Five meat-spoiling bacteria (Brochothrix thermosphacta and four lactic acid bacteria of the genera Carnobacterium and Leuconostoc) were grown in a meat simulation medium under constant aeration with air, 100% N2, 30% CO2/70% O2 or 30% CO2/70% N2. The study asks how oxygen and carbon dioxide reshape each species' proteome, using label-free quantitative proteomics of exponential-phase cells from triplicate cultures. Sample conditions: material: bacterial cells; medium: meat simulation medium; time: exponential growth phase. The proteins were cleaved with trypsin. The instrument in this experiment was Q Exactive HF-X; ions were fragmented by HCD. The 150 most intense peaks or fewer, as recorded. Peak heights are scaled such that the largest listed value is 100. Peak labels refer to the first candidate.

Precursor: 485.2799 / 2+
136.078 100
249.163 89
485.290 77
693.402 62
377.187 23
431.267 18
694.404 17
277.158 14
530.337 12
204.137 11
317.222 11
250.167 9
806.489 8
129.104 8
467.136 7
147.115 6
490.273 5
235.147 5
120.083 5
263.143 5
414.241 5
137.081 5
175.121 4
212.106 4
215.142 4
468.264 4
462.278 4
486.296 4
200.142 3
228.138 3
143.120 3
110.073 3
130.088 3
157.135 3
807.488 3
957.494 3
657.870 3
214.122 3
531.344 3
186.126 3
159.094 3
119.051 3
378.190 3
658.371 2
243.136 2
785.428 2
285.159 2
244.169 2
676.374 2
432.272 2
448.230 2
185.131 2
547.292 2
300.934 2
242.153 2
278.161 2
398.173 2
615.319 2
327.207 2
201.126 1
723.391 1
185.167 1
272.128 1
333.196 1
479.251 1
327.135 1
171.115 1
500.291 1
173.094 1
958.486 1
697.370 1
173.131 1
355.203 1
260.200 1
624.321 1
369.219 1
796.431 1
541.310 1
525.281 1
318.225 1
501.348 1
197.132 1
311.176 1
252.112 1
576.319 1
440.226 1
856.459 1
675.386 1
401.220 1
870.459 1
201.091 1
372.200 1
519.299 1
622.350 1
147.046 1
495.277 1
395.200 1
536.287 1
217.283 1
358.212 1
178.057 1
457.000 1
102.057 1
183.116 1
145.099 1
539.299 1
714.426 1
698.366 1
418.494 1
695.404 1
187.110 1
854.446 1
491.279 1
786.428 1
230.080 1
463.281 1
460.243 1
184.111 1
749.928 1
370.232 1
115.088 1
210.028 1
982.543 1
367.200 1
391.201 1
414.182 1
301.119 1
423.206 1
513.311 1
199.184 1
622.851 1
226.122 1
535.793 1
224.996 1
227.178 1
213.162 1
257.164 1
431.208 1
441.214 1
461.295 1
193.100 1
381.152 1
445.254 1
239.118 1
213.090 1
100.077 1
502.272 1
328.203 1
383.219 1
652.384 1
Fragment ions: 147.115 [y1], 204.137 [y2], 317.222 [y3], 431.267 [y4], 530.337 [y5], 693.402 [y6], 806.489 [y7], 277.158 [b2], 440.226 [b3], 539.299 [b4], 129.104 [y1-H2O], 130.088 [y1-NH3], 186.126 [y2-H2O], 187.110 [y2-NH3], 414.241 [y4-NH3], 513.311 [y5-NH3], 676.374 [y6-NH3], 249.163 [a2], 143.120 [int LG-CO], 171.115 [int LG], 200.142 [int NL-CO], 214.122 [int VN], 228.138 [int NL], 235.147 [int YV-CO], 263.143 [int YV], 285.159 [int NLG], 327.207 [int VNL], 377.187 [int YVN], 490.273 [int IYVN], 136.078 [immonium Y], 137.081 [immonium Y isotope], 250.167 [a2 isotope], 278.161 [b2 isotope], 318.225 [y3 isotope], 378.190 [int YVN isotope], 432.272 [y4 isotope], 491.279 [int IYVN isotope], 531.344 [y5 isotope], 694.404 [y6 isotope], 695.404 [y6 2nd isotope], 807.488 [y7 isotope]
First choice: YIYVNLGK
Conf.: confident, 99%
PTMs: none
Chemical formula: C47H72N10O12
Calculated monoisotopic mass: 968.5331 Da
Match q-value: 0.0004
Measured neutral mass: 968.545 Da